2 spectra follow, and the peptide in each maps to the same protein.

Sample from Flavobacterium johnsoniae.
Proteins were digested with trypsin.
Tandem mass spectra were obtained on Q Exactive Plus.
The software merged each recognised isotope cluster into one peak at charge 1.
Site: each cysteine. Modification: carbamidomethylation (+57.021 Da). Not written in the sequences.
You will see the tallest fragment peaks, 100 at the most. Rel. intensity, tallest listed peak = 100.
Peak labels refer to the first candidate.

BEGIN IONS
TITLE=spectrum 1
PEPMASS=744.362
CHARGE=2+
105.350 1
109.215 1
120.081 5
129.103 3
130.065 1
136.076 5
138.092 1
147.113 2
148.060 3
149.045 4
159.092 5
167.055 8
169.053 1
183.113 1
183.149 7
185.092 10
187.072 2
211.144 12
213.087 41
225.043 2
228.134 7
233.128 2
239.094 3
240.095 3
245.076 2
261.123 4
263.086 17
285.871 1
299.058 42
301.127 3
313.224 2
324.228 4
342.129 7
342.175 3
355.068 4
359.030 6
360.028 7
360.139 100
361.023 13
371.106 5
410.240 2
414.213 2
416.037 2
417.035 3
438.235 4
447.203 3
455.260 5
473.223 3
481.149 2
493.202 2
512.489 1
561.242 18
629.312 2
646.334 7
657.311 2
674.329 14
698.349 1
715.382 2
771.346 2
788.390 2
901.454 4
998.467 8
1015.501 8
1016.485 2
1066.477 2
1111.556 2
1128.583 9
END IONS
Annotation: 136.076: imm(Y), 148.060: y1+, 159.092: imm(W), 183.149: int IP-CO, 185.092: int PD-CO, 211.144: int IP, 213.087: int PD, 228.134: b3+, 233.128: int PY-CO, 245.076: y2-H2O+, 261.123: int PY, 263.086: y2+, 301.127: int WN, 342.129: y3-H2O+, 342.175: int GGLN, 360.139: y3+, 414.213: int WNI, 438.235: b5-NH3+, 447.203: int PYW, 455.260: b5+, 473.223: y4+, 561.242: int NPYW, 674.329: int PYWNI, 698.349: b7-NH3+, 715.382: b7+, 901.454: b8+, 998.467: b9-NH3+, 1015.501: b9+, 1111.556: b10-NH3+, 1128.583: b10+
Candidate: LGGLNPYWNIPDE
Estimated probability: 0.99
Runners-up: n/a

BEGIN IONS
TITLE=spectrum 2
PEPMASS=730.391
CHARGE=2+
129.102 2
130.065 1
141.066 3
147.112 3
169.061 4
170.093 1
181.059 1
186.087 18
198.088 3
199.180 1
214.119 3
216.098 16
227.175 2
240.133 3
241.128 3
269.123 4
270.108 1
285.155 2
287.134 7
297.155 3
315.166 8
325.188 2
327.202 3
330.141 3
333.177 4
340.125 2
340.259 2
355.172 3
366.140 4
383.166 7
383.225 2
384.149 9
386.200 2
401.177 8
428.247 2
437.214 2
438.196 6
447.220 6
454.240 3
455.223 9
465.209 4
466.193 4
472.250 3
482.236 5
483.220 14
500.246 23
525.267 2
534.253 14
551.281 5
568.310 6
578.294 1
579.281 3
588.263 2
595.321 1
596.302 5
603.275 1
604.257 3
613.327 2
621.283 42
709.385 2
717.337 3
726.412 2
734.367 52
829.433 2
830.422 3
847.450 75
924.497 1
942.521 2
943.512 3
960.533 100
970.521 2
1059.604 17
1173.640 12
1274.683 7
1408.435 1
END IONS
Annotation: 129.102: y1-H2O+, 147.112: y1+, 169.061: b2-NH3+, 186.087: b2+, 198.088: int NT-H2O, 199.180: int II-CO, 214.119: int NV, 216.098: int NT, 227.175: int II, 269.123: b3-H2O+, 270.108: b3-NH3+, 287.134: b3+, 315.166: y3-H2O+, 327.202: int NVI, 330.141: int NTN, 333.177: y3+, 340.259: int IIL, 383.166: b4-H2O+, 384.149: b4-NH3+, 401.177: b4+, 428.247: int TNVI, 447.220: y4+, 472.250: a5+, 482.236: b5-H2O+, 483.220: b5-NH3+, 500.246: b5+, 534.253: y5+, 595.321: b6-H2O+, 596.302: b6-NH3+, 603.275: y6-H2O+, 604.257: y6-NH3+, 613.327: b6+, 621.283: y6+, 709.385: b7-NH3+, 717.337: y7-NH3+, 726.412: b7+, 734.367: y7+, 829.433: y8-H2O+, 830.422: y8-NH3+, 847.450: y8+, 942.521: y9-H2O+, 943.512: y9-NH3+, 960.533: y9+, 1059.604: y10+, 1173.640: y11+, 1274.683: y12+
Candidate: ANTNVIILSSNGEK
Estimated probability: 0.99
Runners-up: n/a

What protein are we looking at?
Protein involved in gliding motility SprC (SAMN05444388_108160, A0A1M5RIS8).

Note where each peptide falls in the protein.
LGGLNPYWNIPDE (410-422), ANTNVIILSSNGEK (426-439).

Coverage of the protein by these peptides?
6%, that is 27 of 483 residues.